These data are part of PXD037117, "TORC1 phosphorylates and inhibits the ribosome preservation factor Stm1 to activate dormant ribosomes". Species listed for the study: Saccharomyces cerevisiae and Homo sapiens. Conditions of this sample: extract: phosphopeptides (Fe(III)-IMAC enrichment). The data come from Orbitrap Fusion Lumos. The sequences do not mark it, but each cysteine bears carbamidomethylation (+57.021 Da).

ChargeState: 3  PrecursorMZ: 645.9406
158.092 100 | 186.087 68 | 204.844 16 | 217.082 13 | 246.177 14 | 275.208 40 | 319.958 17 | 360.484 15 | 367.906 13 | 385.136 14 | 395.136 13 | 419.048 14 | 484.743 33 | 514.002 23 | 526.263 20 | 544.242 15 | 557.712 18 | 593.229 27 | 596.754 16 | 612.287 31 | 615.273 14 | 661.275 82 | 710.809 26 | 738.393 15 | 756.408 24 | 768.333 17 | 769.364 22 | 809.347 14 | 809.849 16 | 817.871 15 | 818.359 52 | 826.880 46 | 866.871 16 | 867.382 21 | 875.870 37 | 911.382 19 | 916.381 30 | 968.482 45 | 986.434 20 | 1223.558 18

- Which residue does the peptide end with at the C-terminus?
  That is lysine (K).

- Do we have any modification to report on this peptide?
  Yes. What should be reported: phosphorylation on T9.

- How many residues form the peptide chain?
  17 residues in total.

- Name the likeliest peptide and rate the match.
  NADTNVGDT[Phospho]PDHTQDKK
Chance of being right: 99%

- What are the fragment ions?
  158.092 (a2); 186.087 (b2); 217.082 (int(DT)); 275.208 (y2); 385.136 (b4-17); 484.743 (y8^2); 526.263 (y9-98^2); 612.287 (y11-98^2); 615.273 (b6); 661.275 (y11^2); 710.809 (y12^2); 738.393 (y6-18); 756.408 (y6); 769.364 (y14-98^2); 809.347 (y14-18^2); 809.849 (y14-17^2); 818.359 (y14^2); 826.880 (y15-98^2); 866.871 (y15-18^2); 867.382 (y15-18^2 13C); 875.870 (y15^2); 911.382 (y16^2); 968.482 (y8); 1223.558 (y11-98)